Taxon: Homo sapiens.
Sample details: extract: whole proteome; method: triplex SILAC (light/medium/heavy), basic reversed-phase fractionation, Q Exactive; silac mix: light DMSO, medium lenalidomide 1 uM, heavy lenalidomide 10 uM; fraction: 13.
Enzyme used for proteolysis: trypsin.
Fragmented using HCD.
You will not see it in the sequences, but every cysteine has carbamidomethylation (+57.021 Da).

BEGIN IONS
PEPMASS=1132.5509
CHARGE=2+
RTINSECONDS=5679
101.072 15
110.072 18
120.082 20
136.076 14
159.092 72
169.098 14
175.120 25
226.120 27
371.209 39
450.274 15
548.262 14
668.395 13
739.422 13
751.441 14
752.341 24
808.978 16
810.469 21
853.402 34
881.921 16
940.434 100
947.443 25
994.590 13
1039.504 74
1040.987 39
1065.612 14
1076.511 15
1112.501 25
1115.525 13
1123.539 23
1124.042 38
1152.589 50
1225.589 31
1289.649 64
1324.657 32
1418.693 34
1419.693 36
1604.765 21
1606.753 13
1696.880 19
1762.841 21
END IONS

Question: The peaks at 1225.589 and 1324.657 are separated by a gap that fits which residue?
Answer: Peak-to-peak difference 99.068; matches valine (V), residue mass 99.068.

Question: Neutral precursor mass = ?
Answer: 2263.087 Da; that is (m/z − 1.00728) times 2.

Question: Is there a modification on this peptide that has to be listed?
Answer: No, there is none to report.

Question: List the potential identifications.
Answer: LAWMGTWEHLVSTGFNQMR, 99%

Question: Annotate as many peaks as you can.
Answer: 101.072: Imm-Q, 110.072: Imm-H, 120.082: Imm-F, 159.092: Imm-W, 175.120: y1, 371.209: b3, 548.262: y4, 853.402: y7, 881.921: y15++, 940.434: y8, 947.443: y16++, 1039.504: y9, 1112.501: b9, 1123.539: precursor-H2O++, 1124.042: precursor-NH3++, 1152.589: y10, 1225.589: b10, 1289.649: y11, 1324.657: b11, 1418.693: y12, 1419.693: y12 isotope, 1604.765: y13, 1762.841: y15

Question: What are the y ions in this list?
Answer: y1, y4, y7, y8, y9, y10, y11, y12, y13, y15 and y16.

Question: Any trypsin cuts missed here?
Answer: Missed cleavages: none.

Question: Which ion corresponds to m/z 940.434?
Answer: You are looking at y8 at m/z 940.434, which corresponds to the last 8 residues (STGFNQMR), charge 1+.